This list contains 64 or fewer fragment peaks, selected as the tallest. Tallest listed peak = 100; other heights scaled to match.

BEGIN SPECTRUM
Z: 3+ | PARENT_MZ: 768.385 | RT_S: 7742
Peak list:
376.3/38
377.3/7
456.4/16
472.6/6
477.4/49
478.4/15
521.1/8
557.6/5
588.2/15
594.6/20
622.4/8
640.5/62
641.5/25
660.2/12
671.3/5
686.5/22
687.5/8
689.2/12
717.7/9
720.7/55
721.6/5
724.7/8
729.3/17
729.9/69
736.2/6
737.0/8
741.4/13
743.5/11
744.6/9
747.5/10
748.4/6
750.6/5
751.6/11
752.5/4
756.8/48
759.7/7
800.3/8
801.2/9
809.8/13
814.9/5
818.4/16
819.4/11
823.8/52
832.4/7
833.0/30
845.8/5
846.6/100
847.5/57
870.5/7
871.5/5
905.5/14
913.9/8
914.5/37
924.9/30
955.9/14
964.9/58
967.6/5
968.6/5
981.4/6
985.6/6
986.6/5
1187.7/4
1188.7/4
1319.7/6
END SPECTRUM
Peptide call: (+229.16)-LLTEC(+57.02)PPM(+15.99)MDTEYTK(+229.16) [0.80]; or (+229.16)-LLTEC(+57.02)PPMM(+15.99)DTEYTK(+229.16) [0.15]
The doubt is over which residue is modified.
Species: Homo sapiens
Observed mass: 2302.133 Da
Explained peaks (first sequence):
376.3 → y1
477.4 → y2
640.5 → y3
870.5 → y5
985.6 → y6
729.3 → y10(2+)
809.8 → y11(2+)
456.4 → b2
557.6 → b3
686.5 → b4
846.6 → b5
521.1 → b7(2+)
1187.7 → b8
594.6 → b8(2+)
660.2 → b9(2+)
717.7 → b10(2+)
832.4 → b12(2+)
913.9 → b13(2+)
964.9 → b14(2+)
622.4 → y3-H2O
967.6 → y6-H2O
377.3 → y1 M+1
478.4 → y2 M+1
641.5 → y3 M+1
687.5 → b4 M+1
847.5 → b5 M+1
871.5 → y5 M+1

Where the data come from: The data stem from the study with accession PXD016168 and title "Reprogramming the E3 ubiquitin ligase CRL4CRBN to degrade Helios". The sample was prepared from Homo sapiens. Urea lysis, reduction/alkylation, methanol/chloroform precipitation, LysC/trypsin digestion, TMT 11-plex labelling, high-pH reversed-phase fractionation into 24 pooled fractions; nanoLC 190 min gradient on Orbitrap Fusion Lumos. Conditions of this sample: run type: fraction series; strain: Jurkat; material: cells; health: T-cell acute lymphoblastic leukemia cell line; time: 4 hours; tmt channels: vehicle (DMSO) x3, ALV1 1 µM, ALV2 1 µM; fraction: 10. The peptides come from proteins digested with trypsin. Spectra were recorded on Orbitrap Fusion Lumos using CID fragmentation. Fragment m/z values are accurate only to about 0.5.